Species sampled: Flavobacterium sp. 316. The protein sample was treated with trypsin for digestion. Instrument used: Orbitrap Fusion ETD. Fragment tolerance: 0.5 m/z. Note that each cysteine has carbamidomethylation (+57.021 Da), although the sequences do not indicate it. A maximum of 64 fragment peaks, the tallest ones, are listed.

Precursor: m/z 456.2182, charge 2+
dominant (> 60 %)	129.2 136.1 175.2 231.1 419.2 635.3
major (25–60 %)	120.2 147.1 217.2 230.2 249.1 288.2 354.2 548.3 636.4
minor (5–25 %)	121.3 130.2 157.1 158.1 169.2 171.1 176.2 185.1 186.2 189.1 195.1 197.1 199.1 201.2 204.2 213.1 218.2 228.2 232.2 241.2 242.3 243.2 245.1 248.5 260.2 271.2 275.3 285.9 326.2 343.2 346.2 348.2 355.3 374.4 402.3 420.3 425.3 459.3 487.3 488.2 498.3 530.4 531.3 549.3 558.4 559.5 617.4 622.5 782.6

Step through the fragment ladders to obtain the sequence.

Precursor at m/z 456.2182 and 2+, hence neutral mass 910.422 Da.

y series, C-terminal residue first, counted from water plus a proton (19.018):
y1 175.2: +156.2 = R
y2 288.2: +113.0 = L/I
y3 419.2: +131.0 = M
y4 548.3: +129.1 = E
y5 635.3: +87.0 = S
MH+ exceeds the last y ion by 276.1, corresponding to perhaps E + F, or E + M(+15.99), or L/I + Y (order unknown)

These singly charged ions give only part of the sequence: <gap 276.1>SEMLR. Read L as L or I.

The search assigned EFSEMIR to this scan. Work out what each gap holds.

276.1 = EF (calculated 276.111)
Total: 910.422 Da calculated, 910.422 Da from the precursor.

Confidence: firm, 99%
Explained peaks: 120.2 Imm-F, 157.1 y1-H2O, 158.1 y1-NH3, 175.2 y1, 249.1 a2, 271.2 y2-NH3, 288.2 y2, 346.2 b3-H2O, 402.3 y3-NH3, 419.2 y3, 420.3 y3 13C, 548.3 y4, 549.3 y4 13C, 635.3 y5, 636.4 y5 13C